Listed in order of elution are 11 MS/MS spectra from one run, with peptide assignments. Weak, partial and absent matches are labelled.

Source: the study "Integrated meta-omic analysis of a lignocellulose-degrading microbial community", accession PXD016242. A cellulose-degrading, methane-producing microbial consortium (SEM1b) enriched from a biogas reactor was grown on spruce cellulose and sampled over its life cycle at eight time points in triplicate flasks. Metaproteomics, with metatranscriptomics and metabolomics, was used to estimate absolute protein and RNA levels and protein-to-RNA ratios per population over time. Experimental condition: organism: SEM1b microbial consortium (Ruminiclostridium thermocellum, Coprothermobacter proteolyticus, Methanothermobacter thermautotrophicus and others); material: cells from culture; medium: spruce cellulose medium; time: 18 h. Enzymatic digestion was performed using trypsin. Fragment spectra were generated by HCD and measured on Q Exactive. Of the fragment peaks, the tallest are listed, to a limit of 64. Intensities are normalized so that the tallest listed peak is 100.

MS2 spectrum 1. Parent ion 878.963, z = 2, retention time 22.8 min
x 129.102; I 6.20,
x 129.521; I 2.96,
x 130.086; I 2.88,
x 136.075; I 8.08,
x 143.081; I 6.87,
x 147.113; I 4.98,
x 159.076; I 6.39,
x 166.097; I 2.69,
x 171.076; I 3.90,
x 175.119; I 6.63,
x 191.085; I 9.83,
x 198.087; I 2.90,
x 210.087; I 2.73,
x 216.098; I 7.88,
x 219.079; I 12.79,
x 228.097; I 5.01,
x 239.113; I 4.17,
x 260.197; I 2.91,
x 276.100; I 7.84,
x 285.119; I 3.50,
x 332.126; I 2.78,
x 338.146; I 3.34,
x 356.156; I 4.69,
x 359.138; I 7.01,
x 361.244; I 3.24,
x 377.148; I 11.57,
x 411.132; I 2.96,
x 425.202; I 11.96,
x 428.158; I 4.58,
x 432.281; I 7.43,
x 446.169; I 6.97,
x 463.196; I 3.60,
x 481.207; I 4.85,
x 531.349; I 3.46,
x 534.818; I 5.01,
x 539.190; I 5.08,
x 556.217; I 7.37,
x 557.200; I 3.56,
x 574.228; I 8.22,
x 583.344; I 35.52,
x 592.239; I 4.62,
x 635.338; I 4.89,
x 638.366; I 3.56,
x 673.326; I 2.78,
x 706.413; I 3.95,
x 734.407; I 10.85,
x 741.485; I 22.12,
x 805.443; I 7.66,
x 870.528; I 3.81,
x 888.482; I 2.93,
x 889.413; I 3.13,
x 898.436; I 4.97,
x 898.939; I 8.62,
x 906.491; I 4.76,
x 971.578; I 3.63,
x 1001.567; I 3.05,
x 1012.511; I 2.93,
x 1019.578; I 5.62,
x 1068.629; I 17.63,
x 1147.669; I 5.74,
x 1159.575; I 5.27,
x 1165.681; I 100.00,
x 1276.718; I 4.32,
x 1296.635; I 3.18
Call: SMGTSQPPTEPLVATLK
Confidence in the match: confident
Could also be: none in contention
Explained intensity: 68%
Protein's organism: Acetivibrio thermocellus
Peak assignments:
y11: 1165.681
y11^2: 583.344
y7: 741.485
y10: 1068.629
b2: 219.079
int(PPTE): 425.202
b4: 377.148
a2: 191.085
b6-18: 574.228
int(SQ): 216.098
b3: 276.100
y4: 432.281
b4-18: 359.138
b5-18: 446.169
int(GT): 159.076
y1-18: 129.102
y11-18: 1147.669
y10^2: 534.818
y1: 147.113
int(PPTEPL): 635.338
b6: 592.239
y12-17: 1276.718
y8: 870.528
y9: 971.578
y12-18^2: 638.366
y5: 531.349
y3: 361.244
y2: 260.197
int(SQ-18): 198.087
y1-17: 130.086

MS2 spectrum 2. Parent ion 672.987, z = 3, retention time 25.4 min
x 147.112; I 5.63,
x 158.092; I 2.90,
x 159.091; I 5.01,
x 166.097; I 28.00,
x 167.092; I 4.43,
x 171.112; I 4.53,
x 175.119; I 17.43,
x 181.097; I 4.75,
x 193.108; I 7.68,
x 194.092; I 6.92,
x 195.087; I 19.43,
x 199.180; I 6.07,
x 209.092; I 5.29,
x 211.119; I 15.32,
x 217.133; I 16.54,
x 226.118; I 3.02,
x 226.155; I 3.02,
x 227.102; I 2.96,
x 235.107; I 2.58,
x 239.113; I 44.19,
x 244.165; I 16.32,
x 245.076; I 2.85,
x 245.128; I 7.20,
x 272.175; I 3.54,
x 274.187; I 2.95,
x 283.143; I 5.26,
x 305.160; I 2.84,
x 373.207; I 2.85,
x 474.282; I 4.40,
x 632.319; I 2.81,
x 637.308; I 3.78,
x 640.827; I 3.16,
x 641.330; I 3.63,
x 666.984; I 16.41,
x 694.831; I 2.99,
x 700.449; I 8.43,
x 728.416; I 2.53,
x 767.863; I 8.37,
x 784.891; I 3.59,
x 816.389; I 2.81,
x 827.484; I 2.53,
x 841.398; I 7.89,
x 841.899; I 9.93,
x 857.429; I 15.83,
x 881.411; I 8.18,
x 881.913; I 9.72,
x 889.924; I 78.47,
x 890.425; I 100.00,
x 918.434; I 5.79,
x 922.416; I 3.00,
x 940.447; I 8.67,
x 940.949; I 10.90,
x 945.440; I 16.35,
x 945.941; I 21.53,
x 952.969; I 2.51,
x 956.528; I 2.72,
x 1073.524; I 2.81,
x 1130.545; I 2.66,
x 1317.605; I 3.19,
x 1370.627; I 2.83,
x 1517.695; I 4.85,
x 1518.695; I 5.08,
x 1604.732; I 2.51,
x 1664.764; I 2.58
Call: HTPFFNN[Ammonia-loss]YRPQFYFR
Confidence in the match: leaning
Could also be: none in contention
Peak assignments:
y13^2 iso1: 890.425
y13^2: 889.924
b2: 239.113
y1: 175.119
p-18^3: 666.984
y6: 857.429
a2: 211.119
y14^2 iso1: 940.949
y12^2 iso1: 841.899
y13-17^2 iso1: 881.913
y14^2: 940.447
y11^2: 767.863
y13-17^2: 881.411
y12^2: 841.398
y11-17 iso1: 1518.695
y11-17: 1517.695
y9^2: 637.308
y1-17: 158.092
y2-17: 305.160
y10-17: 1370.627
y4: 632.319
y12-17: 1664.764

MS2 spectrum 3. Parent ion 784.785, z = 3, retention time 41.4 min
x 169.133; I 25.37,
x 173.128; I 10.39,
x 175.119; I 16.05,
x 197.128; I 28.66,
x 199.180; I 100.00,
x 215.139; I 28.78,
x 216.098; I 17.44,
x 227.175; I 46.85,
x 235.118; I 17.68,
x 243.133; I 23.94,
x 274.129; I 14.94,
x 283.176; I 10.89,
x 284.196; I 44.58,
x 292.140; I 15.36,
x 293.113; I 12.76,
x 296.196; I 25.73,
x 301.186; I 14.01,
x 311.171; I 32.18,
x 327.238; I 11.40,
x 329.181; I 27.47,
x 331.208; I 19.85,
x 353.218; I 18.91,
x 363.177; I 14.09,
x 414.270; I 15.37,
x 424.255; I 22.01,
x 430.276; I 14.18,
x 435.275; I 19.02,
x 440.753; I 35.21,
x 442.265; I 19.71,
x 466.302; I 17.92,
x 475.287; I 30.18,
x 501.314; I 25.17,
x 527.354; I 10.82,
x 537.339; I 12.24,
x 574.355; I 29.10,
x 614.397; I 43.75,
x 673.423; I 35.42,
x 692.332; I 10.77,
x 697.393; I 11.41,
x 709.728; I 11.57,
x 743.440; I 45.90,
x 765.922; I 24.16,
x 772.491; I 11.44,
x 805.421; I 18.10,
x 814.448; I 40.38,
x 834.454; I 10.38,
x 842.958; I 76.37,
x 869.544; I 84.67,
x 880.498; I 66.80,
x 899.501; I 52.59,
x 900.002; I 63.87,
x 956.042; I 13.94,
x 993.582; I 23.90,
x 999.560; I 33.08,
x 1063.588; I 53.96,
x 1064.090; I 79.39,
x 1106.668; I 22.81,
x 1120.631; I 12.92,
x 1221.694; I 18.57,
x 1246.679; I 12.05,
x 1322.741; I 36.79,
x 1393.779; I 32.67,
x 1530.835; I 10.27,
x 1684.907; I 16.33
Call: LLGASIIGPHATDIIHELVVGVK
Confidence in the match: fairly confident
Could also be: none in contention
Explained intensity: 54%
Protein's organism: Tepidanaerobacter acetatoxydans
Peak assignments:
a2: 199.180
y21^2 iso1: 1064.090
y16^2: 842.958
y8: 880.498
y17^2 iso1: 900.002
y21^2: 1063.588
y17^2: 899.501
b2: 227.175
b3: 284.196
y15^2: 814.448
y12: 1322.741
y8^2: 440.753
y19^2: 999.560
y13: 1393.779
y14^2: 765.922
y9: 993.582
y10: 1106.668
b5-18: 424.255
b5: 442.265
y11: 1221.694
y16: 1684.907
y18^2: 956.042
b6-18: 537.339
b13: 1246.679
y13^2: 697.393
y16-17^2: 834.454
y14: 1530.835

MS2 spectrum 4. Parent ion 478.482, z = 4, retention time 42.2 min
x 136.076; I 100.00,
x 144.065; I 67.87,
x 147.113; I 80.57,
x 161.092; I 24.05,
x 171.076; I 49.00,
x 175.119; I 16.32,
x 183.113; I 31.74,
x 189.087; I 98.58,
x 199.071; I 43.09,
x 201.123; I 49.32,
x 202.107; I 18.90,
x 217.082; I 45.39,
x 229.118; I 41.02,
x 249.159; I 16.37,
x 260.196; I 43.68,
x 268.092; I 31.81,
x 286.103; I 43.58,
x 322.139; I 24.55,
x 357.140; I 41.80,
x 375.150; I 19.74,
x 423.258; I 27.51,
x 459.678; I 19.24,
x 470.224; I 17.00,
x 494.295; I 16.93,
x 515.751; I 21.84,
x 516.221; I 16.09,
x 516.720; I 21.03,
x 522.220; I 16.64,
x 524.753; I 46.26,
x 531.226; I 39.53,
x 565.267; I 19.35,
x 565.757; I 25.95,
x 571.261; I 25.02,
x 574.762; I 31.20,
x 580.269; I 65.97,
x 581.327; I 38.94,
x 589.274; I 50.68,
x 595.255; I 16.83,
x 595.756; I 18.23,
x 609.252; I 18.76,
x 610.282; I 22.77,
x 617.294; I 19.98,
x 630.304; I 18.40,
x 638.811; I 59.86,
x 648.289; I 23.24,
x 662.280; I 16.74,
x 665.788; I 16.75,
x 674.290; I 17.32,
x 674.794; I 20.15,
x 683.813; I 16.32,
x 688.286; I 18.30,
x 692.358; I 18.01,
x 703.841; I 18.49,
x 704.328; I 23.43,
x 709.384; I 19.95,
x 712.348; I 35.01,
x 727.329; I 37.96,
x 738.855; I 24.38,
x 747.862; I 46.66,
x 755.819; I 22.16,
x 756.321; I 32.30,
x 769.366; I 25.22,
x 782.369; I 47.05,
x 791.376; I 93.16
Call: IDTSAFVESTLQSAYIK with a calcium ion in place of two protons (+37.947 Da) (unlocalised)
Confidence in the match: fairly confident
Could also be: none in contention
Protein's organism: Acetivibrio thermocellus
Peak assignments:
imm Y: 136.076
int(TS): 189.087
y14^2: 791.376
y1: 147.113
y10-18^2: 580.269
y11^2: 638.811
y10^2: 589.274
a2: 201.123
int(TS-18): 171.076
y14-18^2: 782.369
y13^2: 747.862
int(DT): 217.082
y2: 260.196
int(DT-18): 199.071
b2: 229.118
y5: 581.327
y12^2: 712.348
y3: 423.258
int(SAY): 322.139
y13-18^2: 738.855
int(TS-28): 161.092
b6-18: 617.294
y6: 709.384
int(DTSA): 375.150
y11-17^2: 630.304
y6-17: 692.358
b5-18: 470.224
y4: 494.295

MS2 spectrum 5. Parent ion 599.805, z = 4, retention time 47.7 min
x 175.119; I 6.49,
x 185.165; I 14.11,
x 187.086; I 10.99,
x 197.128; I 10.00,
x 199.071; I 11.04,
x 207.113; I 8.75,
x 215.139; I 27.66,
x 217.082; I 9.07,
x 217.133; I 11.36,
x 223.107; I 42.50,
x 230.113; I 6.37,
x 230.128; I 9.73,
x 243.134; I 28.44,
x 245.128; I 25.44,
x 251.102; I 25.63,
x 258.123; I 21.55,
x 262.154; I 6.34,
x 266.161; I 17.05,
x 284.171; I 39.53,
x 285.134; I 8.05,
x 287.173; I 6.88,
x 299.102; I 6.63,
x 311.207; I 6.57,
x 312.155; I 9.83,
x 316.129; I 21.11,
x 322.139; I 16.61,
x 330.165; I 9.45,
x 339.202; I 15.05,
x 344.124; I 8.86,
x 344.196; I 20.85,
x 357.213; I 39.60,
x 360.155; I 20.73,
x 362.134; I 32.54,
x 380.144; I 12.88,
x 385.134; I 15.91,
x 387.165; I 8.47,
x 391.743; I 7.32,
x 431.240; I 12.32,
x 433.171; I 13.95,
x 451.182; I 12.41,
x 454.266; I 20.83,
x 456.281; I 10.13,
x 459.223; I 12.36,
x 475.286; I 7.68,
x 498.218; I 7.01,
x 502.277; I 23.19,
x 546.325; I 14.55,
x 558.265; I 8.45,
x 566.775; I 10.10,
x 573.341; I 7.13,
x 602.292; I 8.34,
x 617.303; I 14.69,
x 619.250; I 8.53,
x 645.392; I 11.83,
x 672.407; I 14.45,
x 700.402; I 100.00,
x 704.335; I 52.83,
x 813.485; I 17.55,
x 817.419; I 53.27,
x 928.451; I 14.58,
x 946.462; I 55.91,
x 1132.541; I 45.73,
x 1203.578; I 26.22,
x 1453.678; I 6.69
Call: KLDPFVIESYAWELSDAFHK via the M+1 peak
Confidence in the match: confident
Could also be: none in contention
Explained intensity: 84%
Protein's organism: Coprothermobacter proteolyticus
Peak assignments:
b6: 700.402
y8: 946.462
y7: 817.419
y6: 704.335
y9: 1132.541
int(SY-28): 223.107
b3: 357.213
y2: 284.171
int(ESY-18): 362.134
int(IE): 243.134
int(IE-28): 215.139
y10: 1203.578
int(SY): 251.102
int(PF): 245.128
y4: 502.277
int(AW): 258.123
int(WE): 316.129
int(PFV): 344.196
b4: 454.266
int(DPF): 360.155
b7: 813.485
y2-18: 266.161
int(SYA): 322.139
b3-18: 339.202
y5: 617.303
y8-18: 928.451
a6: 672.407
int(ESY): 380.144
int(ESYA): 451.182
int(DPFV): 459.223
y3: 431.240
int(PF-28): 217.133
int(ES-18): 199.071
y9^2: 566.775
int(IES-18): 312.155
int(AW-28): 230.128
int(IES): 330.165
int(ES): 217.082
int(AWE): 387.165
y9-17^2: 558.265
y10^2: 602.292
int(FH): 285.134
y12: 1453.678

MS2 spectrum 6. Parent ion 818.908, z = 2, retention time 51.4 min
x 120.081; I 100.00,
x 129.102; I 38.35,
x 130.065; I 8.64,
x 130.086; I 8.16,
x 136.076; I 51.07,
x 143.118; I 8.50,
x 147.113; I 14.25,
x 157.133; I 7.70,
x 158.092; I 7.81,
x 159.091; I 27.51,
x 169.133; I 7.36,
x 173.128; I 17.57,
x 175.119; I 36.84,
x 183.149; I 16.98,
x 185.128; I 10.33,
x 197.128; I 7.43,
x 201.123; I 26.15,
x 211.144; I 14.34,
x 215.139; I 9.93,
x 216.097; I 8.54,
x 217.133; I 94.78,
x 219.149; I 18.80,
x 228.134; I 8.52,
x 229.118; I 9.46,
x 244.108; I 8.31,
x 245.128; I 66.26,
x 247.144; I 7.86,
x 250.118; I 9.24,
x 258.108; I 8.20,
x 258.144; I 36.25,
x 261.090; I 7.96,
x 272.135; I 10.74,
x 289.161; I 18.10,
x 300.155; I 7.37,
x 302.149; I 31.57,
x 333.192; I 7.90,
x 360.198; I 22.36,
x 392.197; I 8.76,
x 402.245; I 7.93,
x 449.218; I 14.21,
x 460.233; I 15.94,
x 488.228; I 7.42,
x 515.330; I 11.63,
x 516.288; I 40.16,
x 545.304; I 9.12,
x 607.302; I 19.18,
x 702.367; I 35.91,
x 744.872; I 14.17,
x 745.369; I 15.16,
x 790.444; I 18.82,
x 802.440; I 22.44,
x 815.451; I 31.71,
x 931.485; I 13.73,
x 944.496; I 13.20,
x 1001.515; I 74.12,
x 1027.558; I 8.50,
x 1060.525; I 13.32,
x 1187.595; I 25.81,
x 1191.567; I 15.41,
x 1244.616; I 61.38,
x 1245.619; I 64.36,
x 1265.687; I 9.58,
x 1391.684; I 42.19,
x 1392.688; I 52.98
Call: FPFGWGELWGVANR via the M+1 peak
Confidence in the match: confident
Could also be: none in contention
Explained intensity: 64%
Protein's organism: Tepidanaerobacter acetatoxydans
Peak assignments:
imm F: 120.081
a2: 217.133
y9: 1001.515
b2: 245.128
y11 iso1: 1245.619
y11: 1244.616
y12 iso1: 1392.688
y12: 1391.684
y5: 516.288
y1: 175.119
y6: 702.367
y7: 815.451
int(PFG): 302.149
imm W: 159.091
y10: 1187.595
y3: 360.198
y2: 289.161
y13^2 iso1: 745.369
b4: 449.218
y13^2: 744.872
y8: 944.496
y2-17: 272.135
b3: 392.197
int(GVA): 228.134
int(GW): 244.108
y1-17: 158.092
int(PFGW): 488.228
int(GEL): 300.155

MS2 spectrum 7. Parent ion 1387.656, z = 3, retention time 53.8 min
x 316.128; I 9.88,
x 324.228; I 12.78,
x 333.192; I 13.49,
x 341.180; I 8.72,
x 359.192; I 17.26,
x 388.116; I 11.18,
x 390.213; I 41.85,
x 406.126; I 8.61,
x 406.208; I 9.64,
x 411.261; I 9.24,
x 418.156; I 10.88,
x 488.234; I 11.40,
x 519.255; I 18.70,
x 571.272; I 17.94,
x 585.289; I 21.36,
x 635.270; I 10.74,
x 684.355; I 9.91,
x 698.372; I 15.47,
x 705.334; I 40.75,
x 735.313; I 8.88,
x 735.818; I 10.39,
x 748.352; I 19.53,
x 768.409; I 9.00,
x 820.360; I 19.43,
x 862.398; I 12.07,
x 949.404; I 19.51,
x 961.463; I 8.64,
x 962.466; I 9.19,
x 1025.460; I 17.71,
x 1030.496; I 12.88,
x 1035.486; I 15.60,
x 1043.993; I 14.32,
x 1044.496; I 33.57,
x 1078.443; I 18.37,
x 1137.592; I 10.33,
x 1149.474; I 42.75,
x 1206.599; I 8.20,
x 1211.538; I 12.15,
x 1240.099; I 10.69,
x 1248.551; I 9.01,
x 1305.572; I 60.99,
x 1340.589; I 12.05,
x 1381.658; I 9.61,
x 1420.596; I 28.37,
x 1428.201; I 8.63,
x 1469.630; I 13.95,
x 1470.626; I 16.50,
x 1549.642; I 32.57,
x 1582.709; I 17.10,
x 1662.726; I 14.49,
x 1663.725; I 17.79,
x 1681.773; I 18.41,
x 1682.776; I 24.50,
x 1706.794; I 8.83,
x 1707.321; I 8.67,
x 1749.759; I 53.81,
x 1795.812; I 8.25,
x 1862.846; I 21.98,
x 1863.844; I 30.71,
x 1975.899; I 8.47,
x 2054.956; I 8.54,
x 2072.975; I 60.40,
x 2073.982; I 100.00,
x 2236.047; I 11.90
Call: TKEEM[Oxidation]INYWEELVNKYPIISLEDGVAEEDWEGWK via the M+2 peak
Confidence in the match: fairly confident
Could also be: TKEEM[Oxidation]INYWEELVN[Deamidated]KYPIISLEDGVAEEDWEGWK via the M+1 peak, doubtful
A deamidated peptide is hard to tell from a heavier isotope of the unmodified one.
Explained intensity: 88%
Protein's organism: Acetivibrio thermocellus
Peak assignments, taking the likeliest candidate:
y18 iso1: 2073.982
y11: 1305.572
y18: 2072.975
y15: 1749.759
y9: 1149.474
y3: 390.213
y5: 705.334
b16^2 iso1: 1044.496
y13: 1549.642
y16 iso1: 1863.844
y12: 1420.596
b13 iso1: 1682.776
y16: 1862.846
b6: 748.352
y7: 949.404
y6: 820.360
y4: 519.255
b13: 1681.773
y8: 1078.443
b5-64: 571.272
y14 iso1: 1663.725
b8: 1025.460
b3: 359.192
b12: 1582.709
b11 iso1: 1470.626
b16-17^2: 1035.486
y14: 1662.726
b16^2: 1043.993
b11: 1469.630
y2: 333.192
int(PII): 324.228
b9: 1211.538
b7: 862.398
b10: 1340.589
y19: 2236.047
b4: 488.234
int(EEM[Oxidation]-18): 388.116
b5: 635.270
b11^2 iso1: 735.818
b6-64: 684.355
int(WE): 316.128
int(NKY): 406.208
int(PIIS): 411.261
b15^2: 962.466
y10: 1248.551
b11^2: 735.313
b3-18: 341.180
b8-64: 961.463
int(EEM[Oxidation]): 406.126
y18-18: 2054.956
b14: 1795.812

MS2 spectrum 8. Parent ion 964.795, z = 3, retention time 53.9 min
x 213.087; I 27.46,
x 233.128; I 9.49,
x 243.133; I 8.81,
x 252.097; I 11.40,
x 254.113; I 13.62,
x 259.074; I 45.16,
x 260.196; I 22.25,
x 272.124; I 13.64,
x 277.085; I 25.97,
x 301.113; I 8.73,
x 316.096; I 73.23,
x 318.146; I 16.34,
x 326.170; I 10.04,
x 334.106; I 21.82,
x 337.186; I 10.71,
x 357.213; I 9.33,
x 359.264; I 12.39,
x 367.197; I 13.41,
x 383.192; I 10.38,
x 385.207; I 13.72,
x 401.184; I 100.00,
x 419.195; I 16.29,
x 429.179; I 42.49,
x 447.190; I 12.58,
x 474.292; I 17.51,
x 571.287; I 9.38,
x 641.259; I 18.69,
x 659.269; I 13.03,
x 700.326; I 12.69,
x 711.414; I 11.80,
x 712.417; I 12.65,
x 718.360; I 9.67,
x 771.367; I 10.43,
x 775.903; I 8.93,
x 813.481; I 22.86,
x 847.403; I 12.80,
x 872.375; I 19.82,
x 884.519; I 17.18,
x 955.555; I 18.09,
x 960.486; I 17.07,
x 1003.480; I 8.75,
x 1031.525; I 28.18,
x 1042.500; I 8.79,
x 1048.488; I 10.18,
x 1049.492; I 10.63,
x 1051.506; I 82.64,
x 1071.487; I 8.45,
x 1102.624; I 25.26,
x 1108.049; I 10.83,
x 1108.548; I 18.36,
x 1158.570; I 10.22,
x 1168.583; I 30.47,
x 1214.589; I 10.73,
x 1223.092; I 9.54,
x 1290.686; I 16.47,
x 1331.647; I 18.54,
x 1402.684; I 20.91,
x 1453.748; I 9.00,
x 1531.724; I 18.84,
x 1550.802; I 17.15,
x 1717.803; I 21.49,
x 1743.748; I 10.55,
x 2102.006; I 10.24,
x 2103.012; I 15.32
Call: EM[Oxidation]GIETLPSSLWEAYHALEEDDVIK via the M+1 peak
Confidence in the match: confident
Could also be: none in contention
Explained intensity: 65%
Protein's organism: Methanothermobacter thermautotrophicus
Peak assignments:
y18^2: 1051.506
b3-18: 316.096
b2-18: 259.074
b4-18: 429.179
y10: 1168.583
y9: 1031.525
b2-64: 213.087
b2: 277.085
y2: 260.196
b3: 334.106
y14: 1717.803
y12: 1402.684
y13: 1531.724
y11: 1331.647
y19^2 iso1: 1108.548
y4: 474.292
y8: 960.486
int(M[Oxidation]GI): 318.146
a4: 419.195
y18 iso1: 2103.012
int(LPSS): 385.207
int(PSS): 272.124
int(PSS-18): 254.113
b6-18: 659.269
y7: 847.403
int(PSSLWE): 700.326
b4: 447.190
y3: 359.264
y19^2: 1108.049
y21-17^2: 1214.589
b4-64: 383.192
y18: 2102.006
y20^2: 1158.570
y6: 718.360
y21^2: 1223.092
int(PSSLW): 571.287
int(IE): 243.133
y18-18^2: 1042.500

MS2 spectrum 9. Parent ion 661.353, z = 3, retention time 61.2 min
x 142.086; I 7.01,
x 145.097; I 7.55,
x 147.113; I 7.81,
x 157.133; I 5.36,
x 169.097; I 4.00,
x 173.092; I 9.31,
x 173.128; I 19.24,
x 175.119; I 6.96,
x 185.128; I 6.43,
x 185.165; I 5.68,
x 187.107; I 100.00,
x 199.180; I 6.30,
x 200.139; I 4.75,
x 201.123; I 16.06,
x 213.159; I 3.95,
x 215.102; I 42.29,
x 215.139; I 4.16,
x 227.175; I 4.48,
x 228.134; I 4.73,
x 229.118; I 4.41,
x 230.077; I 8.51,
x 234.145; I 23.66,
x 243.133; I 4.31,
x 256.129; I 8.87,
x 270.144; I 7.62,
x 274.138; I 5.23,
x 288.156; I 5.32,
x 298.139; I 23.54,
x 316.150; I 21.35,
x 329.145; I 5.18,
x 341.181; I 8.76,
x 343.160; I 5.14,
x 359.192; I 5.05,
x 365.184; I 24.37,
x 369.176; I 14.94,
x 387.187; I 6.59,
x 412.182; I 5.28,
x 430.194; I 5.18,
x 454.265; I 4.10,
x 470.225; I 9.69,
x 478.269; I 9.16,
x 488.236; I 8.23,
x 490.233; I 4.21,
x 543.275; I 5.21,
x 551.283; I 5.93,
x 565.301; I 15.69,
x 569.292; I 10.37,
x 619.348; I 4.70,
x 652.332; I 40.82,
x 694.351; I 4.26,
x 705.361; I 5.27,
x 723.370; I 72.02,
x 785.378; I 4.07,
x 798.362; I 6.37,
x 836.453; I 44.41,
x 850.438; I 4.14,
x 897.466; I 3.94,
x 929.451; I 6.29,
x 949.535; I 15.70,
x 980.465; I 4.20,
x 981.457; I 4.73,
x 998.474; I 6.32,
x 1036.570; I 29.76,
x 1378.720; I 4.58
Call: DVTATVENLSLIASSIMSK via the M+3 peak
Confidence in the match: confident
Could also be: none in contention
Explained intensity: 81%
Protein's organism: Tepidimicrobium xylanilyticum
Peak assignments:
a2: 187.107
y7: 723.370
y8: 836.453
b2: 215.102
y6: 652.332
y10: 1036.570
y3: 365.184
y2: 234.145
b3-18: 298.139
b3: 316.150
int(VT-28): 173.128
int(VT): 201.123
y9: 949.535
y5: 565.301
b4-18: 369.176
b6-18: 569.292
b5-18: 470.225
int(TA): 173.092
y4: 478.269
int(TAT-18): 256.129
b5: 488.236
y1: 147.113
int(TA-28): 145.097
b4: 387.187
int(IA): 185.128
int(LI-28): 199.180
int(IA-28): 157.133
a3: 288.156
y7-18: 705.361
int(TAT): 274.138
int(VEN): 343.160
a4: 359.192
int(NL-28): 200.139
int(NL): 228.134
int(LI): 227.175
int(VE): 229.118

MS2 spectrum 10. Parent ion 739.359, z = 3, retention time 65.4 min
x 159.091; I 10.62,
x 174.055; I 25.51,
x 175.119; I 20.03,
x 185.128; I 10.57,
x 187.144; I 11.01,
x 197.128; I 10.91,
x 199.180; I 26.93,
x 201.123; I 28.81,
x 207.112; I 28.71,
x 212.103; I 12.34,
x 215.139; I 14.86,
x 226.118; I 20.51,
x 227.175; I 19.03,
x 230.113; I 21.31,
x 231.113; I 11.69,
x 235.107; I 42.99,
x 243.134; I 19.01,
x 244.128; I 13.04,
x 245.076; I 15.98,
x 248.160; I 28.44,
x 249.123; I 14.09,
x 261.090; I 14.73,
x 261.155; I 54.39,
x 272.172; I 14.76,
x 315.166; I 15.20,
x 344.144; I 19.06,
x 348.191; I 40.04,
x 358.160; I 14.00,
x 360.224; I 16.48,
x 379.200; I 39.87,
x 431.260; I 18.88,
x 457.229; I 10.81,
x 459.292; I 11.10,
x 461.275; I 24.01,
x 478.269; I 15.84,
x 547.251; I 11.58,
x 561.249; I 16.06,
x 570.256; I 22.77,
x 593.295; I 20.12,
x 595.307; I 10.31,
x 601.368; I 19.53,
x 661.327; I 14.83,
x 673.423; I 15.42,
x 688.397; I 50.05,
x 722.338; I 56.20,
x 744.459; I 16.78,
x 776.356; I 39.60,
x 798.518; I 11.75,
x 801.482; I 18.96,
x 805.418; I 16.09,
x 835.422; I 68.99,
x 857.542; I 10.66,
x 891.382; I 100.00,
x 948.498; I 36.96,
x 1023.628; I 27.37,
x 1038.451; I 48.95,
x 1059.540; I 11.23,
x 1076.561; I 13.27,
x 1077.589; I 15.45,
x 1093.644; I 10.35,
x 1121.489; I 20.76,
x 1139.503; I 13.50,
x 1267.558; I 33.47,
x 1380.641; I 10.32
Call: DIRFEDDFTQLIEDVMTK via the M+1 peak
Confidence in the match: confident
Could also be: none in contention
Explained intensity: 57%
Protein's organism: Coprothermobacter proteolyticus
Peak assignments:
b7: 891.382
y7: 835.422
y6: 722.338
b8: 1038.451
y3: 379.200
b6: 776.356
y8: 948.498
b10: 1267.558
a2: 201.123
y2: 248.160
int(LI-28): 199.180
b9^2: 570.256
int(TQ): 230.113
b9-18: 1121.489
y5: 593.295
int(EDV): 344.144
int(LI): 227.175
int(IE): 243.134
b9-18^2: 561.249
int(ED): 245.076
y4: 478.269
int(IE-28): 215.139
b5: 661.327
int(FT): 249.123
int(IED): 358.160
b9: 1139.503
y9: 1076.561
int(TQ-18): 212.103
int(FT-18): 231.113
y9-17: 1059.540
int(IEDV): 457.229
b11: 1380.641

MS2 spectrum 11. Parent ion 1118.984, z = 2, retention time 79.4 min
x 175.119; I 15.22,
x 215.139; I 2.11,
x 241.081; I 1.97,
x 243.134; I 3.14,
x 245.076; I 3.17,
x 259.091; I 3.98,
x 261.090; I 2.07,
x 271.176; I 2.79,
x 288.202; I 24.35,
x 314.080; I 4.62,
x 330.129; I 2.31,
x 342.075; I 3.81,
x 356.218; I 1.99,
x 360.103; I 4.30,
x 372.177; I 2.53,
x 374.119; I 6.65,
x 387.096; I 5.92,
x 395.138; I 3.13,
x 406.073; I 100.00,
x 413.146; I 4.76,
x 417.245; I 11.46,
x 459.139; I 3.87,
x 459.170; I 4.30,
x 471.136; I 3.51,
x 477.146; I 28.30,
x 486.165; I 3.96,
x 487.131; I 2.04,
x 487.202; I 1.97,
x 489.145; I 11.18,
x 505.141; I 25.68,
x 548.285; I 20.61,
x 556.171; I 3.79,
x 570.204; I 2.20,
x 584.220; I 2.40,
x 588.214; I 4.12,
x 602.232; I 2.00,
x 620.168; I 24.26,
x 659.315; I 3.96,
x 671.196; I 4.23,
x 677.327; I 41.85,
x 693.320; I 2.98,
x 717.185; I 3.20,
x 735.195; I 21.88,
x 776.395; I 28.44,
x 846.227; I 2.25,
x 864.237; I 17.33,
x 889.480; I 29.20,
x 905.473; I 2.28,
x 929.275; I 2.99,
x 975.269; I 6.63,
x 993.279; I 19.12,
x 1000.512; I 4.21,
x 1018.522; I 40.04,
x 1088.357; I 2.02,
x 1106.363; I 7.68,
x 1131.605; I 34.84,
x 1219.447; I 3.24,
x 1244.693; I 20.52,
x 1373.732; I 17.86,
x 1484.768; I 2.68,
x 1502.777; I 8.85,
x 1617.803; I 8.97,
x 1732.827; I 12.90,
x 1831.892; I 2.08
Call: C[Pyro-carbamidomethyl]DM[Oxidation]VDDEELLELVEMEIR
Confidence in the match: leaning
Could also be: none in contention
Peak assignments:
b3: 406.073
y5: 677.327
y8: 1018.522
y9: 1131.605
y7: 889.480
y6: 776.395
a4: 477.146
b4: 505.141
y2: 288.202
b5: 620.168
b6: 735.195
y4: 548.285
y10: 1244.693
b8: 993.279
y11: 1373.732
b7: 864.237
y1: 175.119
y14: 1732.827
y3: 417.245
int(DDEE): 489.145
y13: 1617.803
y12: 1502.777
b9: 1106.363
int(DEE): 374.119
b8-18: 975.269
int(DDE): 360.103
int(VDDE): 459.170
b6-64: 671.196
y8-18: 1000.512
int(EE): 259.091
y5-18: 659.315
b3-64: 342.075
b5-64: 556.171
b10: 1219.447
b6-18: 717.185
int(DE): 245.076
int(EL): 243.134
b8-64: 929.275
y2-17: 271.176
y12-18: 1484.768
int(EEL): 372.177
int(VDD): 330.129
b7-18: 846.227
int(EL-28): 215.139
y15: 1831.892
int(EM): 261.090
b4-18: 487.131
b9-18: 1088.357
int(ELL): 356.218
int(EE-18): 241.081
int(DEEL): 487.202